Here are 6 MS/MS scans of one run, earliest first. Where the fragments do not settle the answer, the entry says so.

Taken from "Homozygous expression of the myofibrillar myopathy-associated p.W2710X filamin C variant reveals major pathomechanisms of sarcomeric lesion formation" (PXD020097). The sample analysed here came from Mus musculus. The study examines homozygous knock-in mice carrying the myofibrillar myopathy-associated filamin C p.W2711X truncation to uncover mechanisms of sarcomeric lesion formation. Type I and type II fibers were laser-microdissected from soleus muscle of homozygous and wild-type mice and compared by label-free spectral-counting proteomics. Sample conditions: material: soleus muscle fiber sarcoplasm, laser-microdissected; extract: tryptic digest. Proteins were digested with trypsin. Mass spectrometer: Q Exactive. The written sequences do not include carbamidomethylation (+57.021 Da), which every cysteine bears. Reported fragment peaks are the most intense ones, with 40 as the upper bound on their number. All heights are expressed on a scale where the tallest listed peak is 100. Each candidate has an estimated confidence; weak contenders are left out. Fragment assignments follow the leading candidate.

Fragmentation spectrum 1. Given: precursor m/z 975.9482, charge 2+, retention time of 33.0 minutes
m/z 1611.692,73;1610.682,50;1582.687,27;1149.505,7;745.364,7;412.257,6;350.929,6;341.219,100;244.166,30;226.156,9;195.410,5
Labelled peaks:
226.156 y2-H2O
244.166 y2
341.219 y3
412.257 y4
745.364 y13++
1582.687 a15
1610.682 b15
1611.692 b15 isotope
Peptide call: GSESTGPVTCRDEYAPPK (0.60); else something unlisted (0.40)

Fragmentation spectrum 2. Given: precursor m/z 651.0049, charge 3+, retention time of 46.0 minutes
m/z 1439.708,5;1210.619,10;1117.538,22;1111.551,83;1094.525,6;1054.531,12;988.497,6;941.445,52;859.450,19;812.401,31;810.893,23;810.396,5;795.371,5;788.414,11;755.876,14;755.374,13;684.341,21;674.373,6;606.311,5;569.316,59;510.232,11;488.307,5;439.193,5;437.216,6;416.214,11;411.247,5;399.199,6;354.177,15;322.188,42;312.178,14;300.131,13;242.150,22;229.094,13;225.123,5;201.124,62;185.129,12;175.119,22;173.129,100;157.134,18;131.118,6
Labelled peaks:
173.129 a2
175.119 y1
201.124 b2
229.094 int GGN
242.150 int LQ
300.131 int AGGN
312.178 y2
411.247 y3
569.316 y5
684.341 y6
755.374 y15++
755.876 y15++ isotope
795.371 y7-NH3
810.396 y16-H2O++
810.893 y16-NH3++
812.401 y7
941.445 y8
1054.531 y9
1094.525 y10-NH3
1111.551 y10
1210.619 y11
1439.708 b15
Peptide call: TVLQAGGNVGLEQDGTVHR (0.99)

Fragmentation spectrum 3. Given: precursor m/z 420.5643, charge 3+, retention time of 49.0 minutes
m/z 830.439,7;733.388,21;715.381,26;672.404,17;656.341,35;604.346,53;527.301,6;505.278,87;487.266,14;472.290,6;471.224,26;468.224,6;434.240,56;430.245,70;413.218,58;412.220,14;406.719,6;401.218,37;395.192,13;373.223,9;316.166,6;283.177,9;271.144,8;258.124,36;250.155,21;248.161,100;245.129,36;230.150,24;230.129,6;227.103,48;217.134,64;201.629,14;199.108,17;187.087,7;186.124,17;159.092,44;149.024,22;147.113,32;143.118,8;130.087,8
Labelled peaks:
130.087 y1-NH3
147.113 y1
159.092 imm(W)
186.124 b2
199.108 int PE-CO
217.134 int PF-CO
227.103 int PE
230.129 int AW-CO
230.150 y2-H2O
245.129 int PF
248.161 y2
258.124 int AW
283.177 b3
373.223 int KPF
406.719 y7-H2O++
413.218 b4-NH3
430.245 b4
434.240 y3
471.224 int PFPE
487.266 y4-H2O
505.278 y4
527.301 b5
604.346 y5
656.341 b6
715.381 y6-H2O
733.388 y6
830.439 y7
Peptide call: GKPFPEVAWTK (0.99)

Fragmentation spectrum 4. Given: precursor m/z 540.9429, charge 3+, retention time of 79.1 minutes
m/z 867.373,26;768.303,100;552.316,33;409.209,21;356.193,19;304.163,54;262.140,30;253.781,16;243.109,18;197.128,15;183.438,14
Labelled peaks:
243.109 b2
262.140 y2
356.193 b3
409.209 y3
552.316 b5-H2O
768.303 y6
867.373 y7
Peptide call: NQITLALVDDEFDK (0.90)

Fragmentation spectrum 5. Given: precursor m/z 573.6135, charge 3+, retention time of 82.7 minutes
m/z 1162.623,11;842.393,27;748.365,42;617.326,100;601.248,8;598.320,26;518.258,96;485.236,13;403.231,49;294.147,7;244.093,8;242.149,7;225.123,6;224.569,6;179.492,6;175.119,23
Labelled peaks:
175.119 y1
225.123 b2-NH3
242.149 b2
244.093 int NE
403.231 y3
485.236 b4
518.258 y4
598.320 b5
617.326 y5
842.393 b7
Peptide call: LQNEIEDLM[+15.9949]VDVER (0.99)

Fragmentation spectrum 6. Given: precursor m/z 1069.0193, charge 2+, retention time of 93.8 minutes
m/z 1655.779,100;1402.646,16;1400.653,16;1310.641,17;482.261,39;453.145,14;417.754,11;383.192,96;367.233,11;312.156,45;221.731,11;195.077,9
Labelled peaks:
195.077 b2-H2O
312.156 b3
367.233 int PVAV
383.192 b4
482.261 b5
1400.653 y11
1655.779 y14
Peptide call: DPVAVPSAPYDITCLESFR (0.60); else something unlisted (0.40)